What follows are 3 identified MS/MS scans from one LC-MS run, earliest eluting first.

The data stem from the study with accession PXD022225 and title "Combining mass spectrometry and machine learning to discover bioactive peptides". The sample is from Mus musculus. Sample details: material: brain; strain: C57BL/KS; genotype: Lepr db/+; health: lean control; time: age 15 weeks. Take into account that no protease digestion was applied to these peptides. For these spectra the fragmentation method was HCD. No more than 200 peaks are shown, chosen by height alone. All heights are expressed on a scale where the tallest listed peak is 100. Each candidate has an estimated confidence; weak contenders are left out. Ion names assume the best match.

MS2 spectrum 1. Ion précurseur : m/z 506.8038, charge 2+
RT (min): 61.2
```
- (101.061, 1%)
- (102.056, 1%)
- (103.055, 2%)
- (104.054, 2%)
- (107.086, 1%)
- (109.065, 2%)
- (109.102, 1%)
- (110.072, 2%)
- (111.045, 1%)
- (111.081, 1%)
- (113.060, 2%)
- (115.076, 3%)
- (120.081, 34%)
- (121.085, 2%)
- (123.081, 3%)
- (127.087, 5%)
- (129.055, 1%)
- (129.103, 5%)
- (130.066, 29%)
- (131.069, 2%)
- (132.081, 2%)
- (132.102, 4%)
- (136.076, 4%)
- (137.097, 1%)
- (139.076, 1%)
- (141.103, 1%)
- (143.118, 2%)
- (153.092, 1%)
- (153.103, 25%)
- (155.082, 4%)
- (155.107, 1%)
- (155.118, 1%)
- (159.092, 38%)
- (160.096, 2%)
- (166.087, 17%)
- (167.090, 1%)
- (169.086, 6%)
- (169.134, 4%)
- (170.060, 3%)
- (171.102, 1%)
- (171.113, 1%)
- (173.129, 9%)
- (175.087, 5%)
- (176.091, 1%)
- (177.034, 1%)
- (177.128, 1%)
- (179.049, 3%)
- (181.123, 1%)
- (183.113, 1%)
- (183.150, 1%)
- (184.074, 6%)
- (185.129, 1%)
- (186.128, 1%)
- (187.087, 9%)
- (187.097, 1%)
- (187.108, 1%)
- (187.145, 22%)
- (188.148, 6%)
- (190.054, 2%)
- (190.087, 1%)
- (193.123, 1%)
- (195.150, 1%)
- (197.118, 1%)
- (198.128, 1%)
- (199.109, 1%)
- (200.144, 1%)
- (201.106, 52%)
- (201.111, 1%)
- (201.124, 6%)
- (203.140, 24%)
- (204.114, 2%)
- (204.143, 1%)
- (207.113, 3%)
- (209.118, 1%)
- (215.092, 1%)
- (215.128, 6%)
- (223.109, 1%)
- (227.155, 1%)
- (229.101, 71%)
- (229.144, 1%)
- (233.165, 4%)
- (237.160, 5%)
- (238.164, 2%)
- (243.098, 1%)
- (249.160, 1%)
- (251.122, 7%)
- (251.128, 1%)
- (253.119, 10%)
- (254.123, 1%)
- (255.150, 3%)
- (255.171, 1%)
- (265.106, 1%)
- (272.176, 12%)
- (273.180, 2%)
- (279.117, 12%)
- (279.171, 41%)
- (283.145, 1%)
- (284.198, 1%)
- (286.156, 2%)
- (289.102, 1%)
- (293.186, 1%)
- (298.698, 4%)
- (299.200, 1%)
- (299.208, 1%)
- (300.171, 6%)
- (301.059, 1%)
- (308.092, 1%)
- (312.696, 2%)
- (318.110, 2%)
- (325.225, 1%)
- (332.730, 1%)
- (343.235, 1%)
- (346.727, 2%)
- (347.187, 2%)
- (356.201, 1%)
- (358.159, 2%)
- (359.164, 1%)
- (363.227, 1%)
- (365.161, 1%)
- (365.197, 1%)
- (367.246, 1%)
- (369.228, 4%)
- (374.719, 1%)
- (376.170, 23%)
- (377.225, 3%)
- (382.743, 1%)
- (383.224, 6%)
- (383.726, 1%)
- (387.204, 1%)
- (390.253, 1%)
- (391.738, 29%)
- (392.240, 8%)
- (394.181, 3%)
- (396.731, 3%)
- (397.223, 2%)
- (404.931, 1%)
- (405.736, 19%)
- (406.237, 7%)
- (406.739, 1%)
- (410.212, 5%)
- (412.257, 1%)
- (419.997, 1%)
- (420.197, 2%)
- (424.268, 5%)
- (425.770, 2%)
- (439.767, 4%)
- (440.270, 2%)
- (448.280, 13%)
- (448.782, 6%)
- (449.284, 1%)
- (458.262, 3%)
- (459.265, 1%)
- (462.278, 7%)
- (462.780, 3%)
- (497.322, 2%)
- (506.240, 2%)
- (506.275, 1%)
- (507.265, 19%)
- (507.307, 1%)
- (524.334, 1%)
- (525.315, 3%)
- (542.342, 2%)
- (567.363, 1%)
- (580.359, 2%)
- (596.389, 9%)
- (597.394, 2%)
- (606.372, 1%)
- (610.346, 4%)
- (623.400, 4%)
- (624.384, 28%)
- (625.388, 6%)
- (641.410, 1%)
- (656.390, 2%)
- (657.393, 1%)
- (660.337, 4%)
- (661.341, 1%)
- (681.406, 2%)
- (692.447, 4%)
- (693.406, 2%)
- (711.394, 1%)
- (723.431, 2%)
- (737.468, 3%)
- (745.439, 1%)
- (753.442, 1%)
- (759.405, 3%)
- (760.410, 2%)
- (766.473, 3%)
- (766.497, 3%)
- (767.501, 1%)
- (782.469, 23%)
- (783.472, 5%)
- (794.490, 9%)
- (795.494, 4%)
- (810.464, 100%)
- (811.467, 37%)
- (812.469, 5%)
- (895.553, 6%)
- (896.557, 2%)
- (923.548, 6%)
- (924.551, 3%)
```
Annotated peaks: b7 810.464, imm(W) 159.092, b7 isotope 811.467, b6 624.384, y2 203.140, a7 782.469, b7^2 405.736, a6 596.389, b7^2 isotope 406.237, b8^2 462.278, b8 923.548, b6 isotope 625.388, a8 895.553, b4 424.268, a7 isotope 783.472, a2 127.087, b7 2nd isotope 812.469, b2 155.082, b5 525.315, b8^2 isotope 462.780, b8 isotope 924.551, b7-H2O^2 396.731, a5 497.322, b7-NH3^2 397.223, imm(W) isotope 160.096, a8 isotope 896.557, a6 isotope 597.394, b6^2 312.696, int PLRTVW 753.442, y6 745.439, y2 isotope 204.143, int TVW 387.204, b7^2 2nd isotope 406.739, int PLR 367.246, y2-H2O 185.129, int PLRTV 567.363, b6-H2O 606.372
Shortlist:
#1 GPLRTVWIA	almost certain
Calculated mass: 1011.5866 Da | Precursor mass error: +6.4 ppm | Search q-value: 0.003

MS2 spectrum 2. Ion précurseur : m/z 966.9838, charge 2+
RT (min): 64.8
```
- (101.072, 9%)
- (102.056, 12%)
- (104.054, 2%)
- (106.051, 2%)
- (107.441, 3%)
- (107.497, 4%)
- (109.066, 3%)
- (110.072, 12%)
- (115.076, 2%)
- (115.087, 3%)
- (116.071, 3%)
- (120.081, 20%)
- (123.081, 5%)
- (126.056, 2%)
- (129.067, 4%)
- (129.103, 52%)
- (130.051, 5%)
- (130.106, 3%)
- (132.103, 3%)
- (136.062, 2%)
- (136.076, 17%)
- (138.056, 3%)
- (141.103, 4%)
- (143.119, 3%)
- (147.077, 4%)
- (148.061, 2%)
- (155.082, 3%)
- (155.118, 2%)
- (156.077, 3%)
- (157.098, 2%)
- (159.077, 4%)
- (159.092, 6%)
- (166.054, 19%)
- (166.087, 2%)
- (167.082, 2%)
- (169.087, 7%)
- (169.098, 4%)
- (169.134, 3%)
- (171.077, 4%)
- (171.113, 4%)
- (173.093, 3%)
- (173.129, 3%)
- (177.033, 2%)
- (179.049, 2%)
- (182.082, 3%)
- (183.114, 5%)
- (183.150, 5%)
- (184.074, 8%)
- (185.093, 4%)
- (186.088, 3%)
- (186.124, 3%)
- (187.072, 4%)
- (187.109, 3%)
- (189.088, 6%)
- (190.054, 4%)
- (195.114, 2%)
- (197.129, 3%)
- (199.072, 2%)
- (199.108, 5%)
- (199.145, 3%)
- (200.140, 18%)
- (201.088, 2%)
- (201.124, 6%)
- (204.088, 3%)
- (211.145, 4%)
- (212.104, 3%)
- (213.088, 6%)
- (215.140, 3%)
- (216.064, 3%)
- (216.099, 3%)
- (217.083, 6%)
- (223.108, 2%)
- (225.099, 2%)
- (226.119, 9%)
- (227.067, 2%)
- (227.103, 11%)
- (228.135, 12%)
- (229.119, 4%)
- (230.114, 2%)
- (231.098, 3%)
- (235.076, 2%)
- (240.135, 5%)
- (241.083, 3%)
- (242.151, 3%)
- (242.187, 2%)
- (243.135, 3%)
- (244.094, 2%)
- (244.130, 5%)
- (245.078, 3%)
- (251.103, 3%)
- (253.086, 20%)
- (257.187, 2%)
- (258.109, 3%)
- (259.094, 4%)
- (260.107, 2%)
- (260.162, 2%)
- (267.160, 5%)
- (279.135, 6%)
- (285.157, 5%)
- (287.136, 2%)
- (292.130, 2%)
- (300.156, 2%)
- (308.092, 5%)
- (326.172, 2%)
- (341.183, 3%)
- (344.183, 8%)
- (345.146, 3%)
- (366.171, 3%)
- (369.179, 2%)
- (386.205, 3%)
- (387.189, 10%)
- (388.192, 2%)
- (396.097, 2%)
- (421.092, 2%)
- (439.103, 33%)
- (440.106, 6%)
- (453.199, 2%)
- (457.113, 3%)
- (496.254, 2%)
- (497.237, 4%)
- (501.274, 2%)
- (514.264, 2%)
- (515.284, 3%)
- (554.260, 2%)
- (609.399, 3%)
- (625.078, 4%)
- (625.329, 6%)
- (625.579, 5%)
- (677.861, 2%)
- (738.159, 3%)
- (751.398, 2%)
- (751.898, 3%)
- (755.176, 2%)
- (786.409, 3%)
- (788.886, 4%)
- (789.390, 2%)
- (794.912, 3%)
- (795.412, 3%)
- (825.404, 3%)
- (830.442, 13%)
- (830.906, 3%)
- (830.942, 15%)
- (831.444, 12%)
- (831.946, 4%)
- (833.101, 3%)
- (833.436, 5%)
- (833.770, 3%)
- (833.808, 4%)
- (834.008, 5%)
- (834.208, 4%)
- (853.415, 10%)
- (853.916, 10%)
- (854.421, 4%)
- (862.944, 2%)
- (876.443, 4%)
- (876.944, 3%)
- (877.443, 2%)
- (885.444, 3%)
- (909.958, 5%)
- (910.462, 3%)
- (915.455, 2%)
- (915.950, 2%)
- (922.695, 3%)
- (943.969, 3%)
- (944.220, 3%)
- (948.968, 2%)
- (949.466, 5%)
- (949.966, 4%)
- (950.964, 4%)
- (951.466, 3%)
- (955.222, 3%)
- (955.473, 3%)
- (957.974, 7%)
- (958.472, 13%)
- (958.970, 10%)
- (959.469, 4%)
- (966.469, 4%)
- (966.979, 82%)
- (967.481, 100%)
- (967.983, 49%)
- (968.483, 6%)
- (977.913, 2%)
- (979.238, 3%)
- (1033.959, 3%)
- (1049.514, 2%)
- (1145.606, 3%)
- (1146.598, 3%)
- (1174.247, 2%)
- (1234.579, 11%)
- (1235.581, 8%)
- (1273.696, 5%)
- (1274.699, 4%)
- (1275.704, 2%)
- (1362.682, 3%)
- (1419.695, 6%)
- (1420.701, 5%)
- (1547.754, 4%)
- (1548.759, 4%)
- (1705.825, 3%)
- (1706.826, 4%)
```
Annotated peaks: precursor^2 isotope 967.481, precursor^2 966.979, precursor^2 2nd isotope 967.983, imm(F) 120.081, a2 200.140, imm(Y) 136.076, precursor-NH3^2 958.472, b2 228.135, imm(E) 102.056, y10 1234.579, y16^2 853.415, precursor-NH3^2 isotope 958.970, y16^2 isotope 853.916, y10 isotope 1235.581, precursor-H2O^2 957.974, precursor^2 3rd isotope 968.483, y12 1419.695, b3 285.157, y12 isotope 1420.701, y17^2 909.958, y14 1547.754, b17^2 876.443, y14 isotope 1548.759, y16 isotope 1706.826, b6-NH3 497.237, precursor-NH3^2 2nd isotope 959.469, y16^2 2nd isotope 854.421, y16 1705.825, b16^2 isotope 795.412, int GTG 216.099, y17^2 isotope 910.462, b17^2 isotope 876.944, int GAG 186.088, y11 1362.682, b10 885.444, b15^2 isotope 751.898, int TGA-H2O 212.104, b4 386.205, y1 182.082, b16^2 794.912, y2 345.146, b15^2 751.398, b17^2 2nd isotope 877.443, b6 514.264, int GEL 300.156, b4-NH3 369.179, int GTGA 287.136, b6-H2O 496.254, int TGA 230.114, b7-NH3 554.260, b14^2 677.861
Shortlist:
#1 NLGTGAGKGELERAFSYY	highly likely
Calculated mass: 1931.9377 Da | Precursor mass error: +7.9 ppm | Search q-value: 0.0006

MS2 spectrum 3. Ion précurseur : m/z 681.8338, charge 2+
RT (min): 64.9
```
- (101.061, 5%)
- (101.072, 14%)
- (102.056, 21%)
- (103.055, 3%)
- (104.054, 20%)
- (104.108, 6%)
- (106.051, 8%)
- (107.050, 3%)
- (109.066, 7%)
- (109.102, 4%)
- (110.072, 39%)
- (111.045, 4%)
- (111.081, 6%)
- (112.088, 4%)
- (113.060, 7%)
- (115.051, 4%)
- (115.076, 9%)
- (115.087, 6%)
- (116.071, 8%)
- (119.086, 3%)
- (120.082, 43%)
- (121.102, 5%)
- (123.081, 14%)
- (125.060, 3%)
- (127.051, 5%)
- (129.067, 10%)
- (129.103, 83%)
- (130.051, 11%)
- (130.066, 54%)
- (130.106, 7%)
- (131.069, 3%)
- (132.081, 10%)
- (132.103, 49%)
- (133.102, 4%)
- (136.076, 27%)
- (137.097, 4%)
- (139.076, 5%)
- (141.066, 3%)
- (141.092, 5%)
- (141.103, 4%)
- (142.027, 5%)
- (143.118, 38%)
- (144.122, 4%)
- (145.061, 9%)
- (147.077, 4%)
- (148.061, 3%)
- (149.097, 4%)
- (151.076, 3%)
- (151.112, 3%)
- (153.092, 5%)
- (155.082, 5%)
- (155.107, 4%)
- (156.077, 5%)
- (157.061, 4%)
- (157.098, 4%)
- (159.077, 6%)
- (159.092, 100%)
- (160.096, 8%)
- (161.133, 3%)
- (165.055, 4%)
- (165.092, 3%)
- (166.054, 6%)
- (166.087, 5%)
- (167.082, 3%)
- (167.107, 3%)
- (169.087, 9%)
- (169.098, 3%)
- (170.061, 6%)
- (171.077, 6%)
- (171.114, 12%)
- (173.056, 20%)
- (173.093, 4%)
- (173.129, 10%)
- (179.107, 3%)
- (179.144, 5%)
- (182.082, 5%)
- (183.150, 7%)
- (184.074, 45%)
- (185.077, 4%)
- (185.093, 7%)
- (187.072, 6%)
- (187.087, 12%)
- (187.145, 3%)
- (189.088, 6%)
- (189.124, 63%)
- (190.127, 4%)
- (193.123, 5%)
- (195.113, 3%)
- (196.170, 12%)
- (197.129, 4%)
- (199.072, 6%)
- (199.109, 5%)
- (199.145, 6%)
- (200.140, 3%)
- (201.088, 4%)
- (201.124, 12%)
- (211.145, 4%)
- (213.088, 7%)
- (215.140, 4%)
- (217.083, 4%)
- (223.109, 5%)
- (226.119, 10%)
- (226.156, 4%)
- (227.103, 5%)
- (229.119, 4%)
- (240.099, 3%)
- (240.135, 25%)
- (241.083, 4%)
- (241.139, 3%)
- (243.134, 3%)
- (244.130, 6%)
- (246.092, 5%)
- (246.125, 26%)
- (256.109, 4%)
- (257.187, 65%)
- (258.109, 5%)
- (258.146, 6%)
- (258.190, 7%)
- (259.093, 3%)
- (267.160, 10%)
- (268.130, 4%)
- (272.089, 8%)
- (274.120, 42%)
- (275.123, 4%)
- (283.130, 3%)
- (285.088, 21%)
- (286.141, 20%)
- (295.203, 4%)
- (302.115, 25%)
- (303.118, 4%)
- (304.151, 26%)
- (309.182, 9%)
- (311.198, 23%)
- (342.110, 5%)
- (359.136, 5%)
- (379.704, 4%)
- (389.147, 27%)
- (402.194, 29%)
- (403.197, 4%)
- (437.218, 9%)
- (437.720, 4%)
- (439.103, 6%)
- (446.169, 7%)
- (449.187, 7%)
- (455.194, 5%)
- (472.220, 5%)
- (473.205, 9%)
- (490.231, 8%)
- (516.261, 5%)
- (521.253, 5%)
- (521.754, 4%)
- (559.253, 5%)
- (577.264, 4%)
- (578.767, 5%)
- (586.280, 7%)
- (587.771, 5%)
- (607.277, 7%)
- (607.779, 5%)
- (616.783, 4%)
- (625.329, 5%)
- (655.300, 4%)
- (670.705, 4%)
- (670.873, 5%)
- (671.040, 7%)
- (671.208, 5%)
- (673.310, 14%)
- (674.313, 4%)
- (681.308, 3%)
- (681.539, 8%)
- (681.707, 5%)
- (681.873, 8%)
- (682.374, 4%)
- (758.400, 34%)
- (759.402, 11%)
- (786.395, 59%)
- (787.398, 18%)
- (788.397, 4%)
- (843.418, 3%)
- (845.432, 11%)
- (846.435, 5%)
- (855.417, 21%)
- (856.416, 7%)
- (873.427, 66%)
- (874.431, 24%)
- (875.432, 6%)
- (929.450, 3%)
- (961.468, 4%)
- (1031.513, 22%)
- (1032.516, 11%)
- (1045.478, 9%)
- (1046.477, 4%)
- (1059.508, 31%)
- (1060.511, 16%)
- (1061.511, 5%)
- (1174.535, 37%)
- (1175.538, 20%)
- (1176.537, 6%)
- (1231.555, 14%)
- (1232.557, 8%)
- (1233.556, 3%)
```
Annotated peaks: imm(W) 159.092, b8 873.427, y2 189.124, b7 786.395, y1 132.103, b10 1174.535, a7 758.400, b9 1059.508, b3 402.194, int SWD 389.147, y3 304.151, b8 isotope 874.431, a9 1031.513, b8-H2O 855.417, imm(M) 104.054, b10 isotope 1175.538, y3-H2O 286.141, b7 isotope 787.398, b9 isotope 1060.511, b6 673.310, b11 1231.555, y2-H2O 171.114, a7 isotope 759.402, a8 845.432, a9 isotope 1032.516, b8^2 437.218, b11 isotope 1232.557, imm(W) isotope 160.096, y4 490.231, b11-H2O^2 607.277, b8-H2O isotope 856.416, int SWDG 446.169, b5 586.280, b8 2nd isotope 875.432, b10 2nd isotope 1176.537, b2 246.092, b10-H2O^2 578.767, int WDG 359.136, b11-H2O^2 isotope 607.779, y4-H2O 472.220, a8 isotope 846.435, b9-H2O^2 521.253, b9 2nd isotope 1061.511, b10^2 587.771, y5-H2O 559.253, b3 isotope 403.197, b6 isotope 674.313, b8^2 isotope 437.720, y5 577.264, imm(R-NH3) 112.088, b6-H2O 655.300, b7 2nd isotope 788.397, y2 isotope 190.127, y9 961.468, b9-H2O^2 isotope 521.754, b11 2nd isotope 1233.556
Shortlist:
#1 MNRPSSISWDGL	almost certain
Calculated mass: 1361.6398 Da | Precursor mass error: +9.7 ppm | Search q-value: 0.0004